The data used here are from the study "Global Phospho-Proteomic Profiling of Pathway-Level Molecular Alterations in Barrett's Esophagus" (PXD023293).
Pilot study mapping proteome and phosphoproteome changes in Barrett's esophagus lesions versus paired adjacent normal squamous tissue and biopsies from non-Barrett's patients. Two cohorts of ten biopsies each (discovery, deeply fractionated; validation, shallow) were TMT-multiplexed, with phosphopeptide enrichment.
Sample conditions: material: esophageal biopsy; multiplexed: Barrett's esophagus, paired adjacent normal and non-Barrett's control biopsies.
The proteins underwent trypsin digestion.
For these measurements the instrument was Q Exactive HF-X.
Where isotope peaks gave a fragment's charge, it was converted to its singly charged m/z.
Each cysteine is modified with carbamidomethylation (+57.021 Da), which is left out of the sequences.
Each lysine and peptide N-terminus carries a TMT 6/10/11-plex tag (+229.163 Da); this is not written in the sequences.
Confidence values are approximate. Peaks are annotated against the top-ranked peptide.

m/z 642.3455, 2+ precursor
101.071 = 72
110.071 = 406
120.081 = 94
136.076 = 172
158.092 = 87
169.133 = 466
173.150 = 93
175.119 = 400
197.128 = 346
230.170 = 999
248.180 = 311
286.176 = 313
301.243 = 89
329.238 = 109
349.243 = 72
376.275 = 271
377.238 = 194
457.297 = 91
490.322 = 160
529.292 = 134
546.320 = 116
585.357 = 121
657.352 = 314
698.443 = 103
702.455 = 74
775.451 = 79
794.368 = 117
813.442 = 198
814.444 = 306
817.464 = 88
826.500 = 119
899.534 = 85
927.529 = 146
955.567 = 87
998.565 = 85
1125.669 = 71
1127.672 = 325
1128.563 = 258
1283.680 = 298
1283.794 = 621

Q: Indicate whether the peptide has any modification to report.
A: Nope.

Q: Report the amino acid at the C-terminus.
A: Arginine, R.

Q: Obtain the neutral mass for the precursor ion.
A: The neutral mass is 1282.676 Da, from (m/z − 1.00728) × 2.

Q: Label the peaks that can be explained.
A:
mz,ion
175.119,y1
794.368,y6
377.238,b1
490.322,b2
817.464,b5
158.092,y1-NH3
349.243,a1
1283.680,precursor
120.081,immonium F
136.076,immonium Y
230.170,cleaved tag

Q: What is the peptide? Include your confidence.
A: {"FLPTEYER": "probable"}

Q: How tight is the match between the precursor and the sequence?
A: +0.3 ppm, based on a calculated m/z of 642.3453.

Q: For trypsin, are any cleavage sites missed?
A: No.

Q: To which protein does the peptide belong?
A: Formin-like protein 1 (FMNL1, O95466), residues 755 to 762.

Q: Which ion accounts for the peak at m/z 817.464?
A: At m/z 817.464 the ion is b5, which denotes the first 5 residues (FLPTE), charge 1+.